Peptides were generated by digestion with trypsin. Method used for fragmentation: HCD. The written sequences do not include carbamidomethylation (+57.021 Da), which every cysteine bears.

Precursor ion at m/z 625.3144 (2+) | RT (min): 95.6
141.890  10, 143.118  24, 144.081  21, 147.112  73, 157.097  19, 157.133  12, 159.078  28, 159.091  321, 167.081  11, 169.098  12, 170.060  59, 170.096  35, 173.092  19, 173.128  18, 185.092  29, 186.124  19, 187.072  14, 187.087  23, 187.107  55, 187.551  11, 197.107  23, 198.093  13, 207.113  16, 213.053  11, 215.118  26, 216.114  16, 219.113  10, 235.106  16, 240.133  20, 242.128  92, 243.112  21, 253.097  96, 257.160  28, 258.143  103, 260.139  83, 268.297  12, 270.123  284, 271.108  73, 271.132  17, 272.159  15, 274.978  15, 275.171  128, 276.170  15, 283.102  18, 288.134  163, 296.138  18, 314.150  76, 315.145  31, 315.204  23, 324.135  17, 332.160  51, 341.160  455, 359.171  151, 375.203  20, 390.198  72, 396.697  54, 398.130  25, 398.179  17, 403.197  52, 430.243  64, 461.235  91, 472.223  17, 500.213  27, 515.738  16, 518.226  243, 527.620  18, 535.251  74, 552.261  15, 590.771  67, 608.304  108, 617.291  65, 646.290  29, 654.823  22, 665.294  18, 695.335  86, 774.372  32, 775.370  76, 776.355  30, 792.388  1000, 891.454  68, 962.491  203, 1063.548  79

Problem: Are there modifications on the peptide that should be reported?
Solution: No modifications to list.

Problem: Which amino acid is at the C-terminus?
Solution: The residue is lysine (K).

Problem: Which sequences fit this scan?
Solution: WTAVPSFADQK
Est. probability: 99%

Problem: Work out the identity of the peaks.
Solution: 147.11 y1 | 275.17 y2 | 390.20 y3 | 461.24 y4 | 608.30 y5 | 695.34 y6 | 792.39 y7 | 396.70 y7^2 | 891.45 y8 | 962.49 y9 | 1063.55 y10 | 288.13 b2 | 359.17 b3 | 257.16 y2-H2O | 258.14 y2-NH3 | 774.37 y7-H2O | 270.12 b2-H2O | 341.16 b3-H2O | 260.14 a2 | 157.10 int PS-CO | 159.08 int AD-CO | 167.08 int PS-H2O | 173.09 int TA | 185.09 int PS | 187.07 int AD | 207.11 int SF-CO | 219.11 int FA | 235.11 int SF | 272.16 int TAV | 314.15 int PSF-H2O | 332.16 int PSF | 403.20 int PSFA | 518.23 int PSFAD | 159.09 immonium W

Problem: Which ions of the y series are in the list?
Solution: y1, y2, y3, y4, y5, y6, y7, y8, y9 and y10.

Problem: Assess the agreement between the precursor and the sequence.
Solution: From the calculated m/z, 625.3142, an error of +0.3 ppm follows.